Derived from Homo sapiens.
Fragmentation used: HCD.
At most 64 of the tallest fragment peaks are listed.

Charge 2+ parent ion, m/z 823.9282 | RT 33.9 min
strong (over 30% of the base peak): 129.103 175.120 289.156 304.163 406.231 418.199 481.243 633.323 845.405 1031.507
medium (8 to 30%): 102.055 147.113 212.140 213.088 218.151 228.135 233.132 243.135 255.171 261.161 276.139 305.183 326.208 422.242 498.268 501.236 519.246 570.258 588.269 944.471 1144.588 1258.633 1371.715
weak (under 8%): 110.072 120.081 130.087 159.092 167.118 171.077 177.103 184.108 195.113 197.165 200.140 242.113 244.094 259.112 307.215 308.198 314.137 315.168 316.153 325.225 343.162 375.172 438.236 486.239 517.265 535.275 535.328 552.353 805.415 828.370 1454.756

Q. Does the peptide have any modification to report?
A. Reportable modification: yes; oxidation on M2.

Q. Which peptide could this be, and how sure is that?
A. KM(ox)INLSVPDTIDER
Estimated probability: 0.99

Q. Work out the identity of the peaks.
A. 102.055 is imm E, 175.120 is y1, 212.140 is b2-CH4SO, 259.112 is b2-NH3, 276.139 is b2, 304.163 is y2, 314.137 is internal PDT, 315.168 is internal NLS, 325.225 is b3-CH4SO, 375.172 is internal M(ox)IN, 486.239 is b4-NH3, 552.353 is b5-CH4SO, 633.323 is y5, 828.370 is y7-NH3, 845.405 is y7, 944.471 is y8, 1031.507 is y9, 1144.588 is y10, 1258.633 is y11, 1371.715 is y12, 1454.756 is y13-CH4SO

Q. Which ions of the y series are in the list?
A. y1, y2, y5, y7, y8, y9, y10, y11 and y12.

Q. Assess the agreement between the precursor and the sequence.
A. Taking 823.9245 as the calculated m/z, the error equals +4.4 ppm.

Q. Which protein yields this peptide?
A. Plastin-2 (LCP1, P13796), residues 165 to 178; the same sequence is also encoded elsewhere (other genes: 1).